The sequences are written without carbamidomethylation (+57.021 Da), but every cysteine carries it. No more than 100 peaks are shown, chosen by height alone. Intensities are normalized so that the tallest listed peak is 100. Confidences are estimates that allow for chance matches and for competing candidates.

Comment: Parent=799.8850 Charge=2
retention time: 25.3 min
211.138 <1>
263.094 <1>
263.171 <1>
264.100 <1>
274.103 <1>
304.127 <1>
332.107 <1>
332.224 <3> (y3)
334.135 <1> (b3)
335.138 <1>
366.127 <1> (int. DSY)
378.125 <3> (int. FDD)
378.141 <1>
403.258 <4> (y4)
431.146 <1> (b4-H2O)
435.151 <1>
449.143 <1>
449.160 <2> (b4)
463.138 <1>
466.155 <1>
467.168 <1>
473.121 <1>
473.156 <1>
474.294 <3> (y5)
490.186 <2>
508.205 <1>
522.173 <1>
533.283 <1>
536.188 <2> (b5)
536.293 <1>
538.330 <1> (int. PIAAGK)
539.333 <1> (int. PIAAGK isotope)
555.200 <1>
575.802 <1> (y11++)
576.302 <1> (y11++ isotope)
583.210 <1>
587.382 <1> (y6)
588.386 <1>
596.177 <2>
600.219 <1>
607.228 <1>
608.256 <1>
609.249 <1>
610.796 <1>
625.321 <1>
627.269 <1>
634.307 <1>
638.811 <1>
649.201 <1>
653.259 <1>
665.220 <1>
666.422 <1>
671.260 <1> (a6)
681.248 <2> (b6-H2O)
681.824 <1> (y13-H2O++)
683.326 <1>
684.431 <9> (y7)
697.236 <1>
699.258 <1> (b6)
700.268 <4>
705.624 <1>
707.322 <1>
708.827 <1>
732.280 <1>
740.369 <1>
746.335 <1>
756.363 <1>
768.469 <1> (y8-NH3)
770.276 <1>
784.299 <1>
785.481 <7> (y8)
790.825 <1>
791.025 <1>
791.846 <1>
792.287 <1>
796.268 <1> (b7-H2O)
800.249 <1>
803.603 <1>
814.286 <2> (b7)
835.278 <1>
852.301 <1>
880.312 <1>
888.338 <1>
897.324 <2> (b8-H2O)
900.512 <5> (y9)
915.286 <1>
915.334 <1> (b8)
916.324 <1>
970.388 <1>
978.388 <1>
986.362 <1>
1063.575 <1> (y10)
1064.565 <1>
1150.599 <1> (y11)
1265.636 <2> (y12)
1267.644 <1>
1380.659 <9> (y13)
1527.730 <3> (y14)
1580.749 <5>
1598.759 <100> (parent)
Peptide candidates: {"AFDDSYDTPIAAGKK": "confident"}
Modified residues: none | Molecular formula: C71H107N17O25 | Calculated monoisotopic mass: 1597.7624 Da | Mass error: -4.3 ppm | Intensity explained: 75% | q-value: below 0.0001 | Order not fixed by the main ion series: G13-K15

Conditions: Protein digestion was performed with trypsin.